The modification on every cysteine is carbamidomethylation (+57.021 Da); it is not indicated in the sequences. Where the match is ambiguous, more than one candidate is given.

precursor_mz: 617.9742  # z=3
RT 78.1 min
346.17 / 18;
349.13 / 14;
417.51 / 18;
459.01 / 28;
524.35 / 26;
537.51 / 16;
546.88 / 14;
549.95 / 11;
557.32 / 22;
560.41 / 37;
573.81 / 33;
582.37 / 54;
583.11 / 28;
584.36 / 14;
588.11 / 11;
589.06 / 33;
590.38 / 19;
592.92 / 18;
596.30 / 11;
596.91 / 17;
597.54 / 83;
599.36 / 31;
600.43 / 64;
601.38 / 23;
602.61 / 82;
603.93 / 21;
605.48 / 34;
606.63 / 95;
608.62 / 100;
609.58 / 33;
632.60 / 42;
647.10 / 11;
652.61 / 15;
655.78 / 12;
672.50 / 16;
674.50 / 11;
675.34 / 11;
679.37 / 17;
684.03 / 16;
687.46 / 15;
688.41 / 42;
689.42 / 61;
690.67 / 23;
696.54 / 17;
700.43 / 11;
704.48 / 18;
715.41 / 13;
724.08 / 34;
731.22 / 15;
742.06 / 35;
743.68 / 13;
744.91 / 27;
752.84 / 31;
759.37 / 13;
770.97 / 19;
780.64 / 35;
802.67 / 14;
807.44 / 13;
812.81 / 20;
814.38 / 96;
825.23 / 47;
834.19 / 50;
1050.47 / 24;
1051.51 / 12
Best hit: NAYEESLDQLETLK[Carbamyl]R
Certainty: probable, 90%
Modifications: carbamylation on K14
Chemical formula: C78H126N22O30
Theoretical neutral mass: 1850.9010 Da
Bonds covered: 7 of 14
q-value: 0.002
Precursor neutral mass: 1850.901 Da
Fragment assignments:
346.17 / 18 "y2";
349.13 / 14 "b3";
417.51 / 18 "?";
459.01 / 28 "?";
524.35 / 26 "?";
537.51 / 16 "?";
546.88 / 14 "?";
549.95 / 11 "?";
557.32 / 22 "?";
560.41 / 37 "y4";
573.81 / 33 "?";
582.37 / 54 "b10(2+)";
583.11 / 28 "?";
584.36 / 14 "?";
588.11 / 11 "?";
589.06 / 33 "?";
590.38 / 19 "?";
592.92 / 18 "?";
596.30 / 11 "?";
596.91 / 17 "?";
597.54 / 83 "?";
599.36 / 31 "?";
600.43 / 64 "?";
601.38 / 23 "?";
602.61 / 82 "?";
603.93 / 21 "?";
605.48 / 34 "?";
606.63 / 95 "?";
608.62 / 100 "?";
609.58 / 33 "?";
632.60 / 42 "?";
647.10 / 11 "b11(2+)";
652.61 / 15 "?";
655.78 / 12 "?";
672.50 / 16 "?";
674.50 / 11 "?";
675.34 / 11 "?";
679.37 / 17 "?";
684.03 / 16 "?";
687.46 / 15 "?";
688.41 / 42 "?";
689.42 / 61 "y5";
690.67 / 23 "?";
696.54 / 17 "?";
700.43 / 11 "?";
704.48 / 18 "?";
715.41 / 13 "?";
724.08 / 34 "?";
731.22 / 15 "?";
742.06 / 35 "?";
743.68 / 13 "?";
744.91 / 27 "?";
752.84 / 31 "y12(2+)";
759.37 / 13 "?";
770.97 / 19 "?";
780.64 / 35 "?";
802.67 / 14 "y6";
807.44 / 13 "b7";
812.81 / 20 "?";
814.38 / 96 "?";
825.23 / 47 "?";
834.19 / 50 "y13(2+)";
1050.47 / 24 "b9";
1051.51 / 12 "b9 isotope"

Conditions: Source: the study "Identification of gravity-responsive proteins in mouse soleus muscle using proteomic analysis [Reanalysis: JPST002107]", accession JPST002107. The specimen is from Mus musculus. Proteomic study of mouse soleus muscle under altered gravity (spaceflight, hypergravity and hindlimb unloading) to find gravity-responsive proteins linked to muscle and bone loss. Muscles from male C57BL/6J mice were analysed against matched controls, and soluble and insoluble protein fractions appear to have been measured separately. Proteolysis was carried out with trypsin. Mass spectrometer: LTQ Orbitrap Elite. Fragmentation method: CID. The fragment scans are low resolution (about ±0.5 m/z).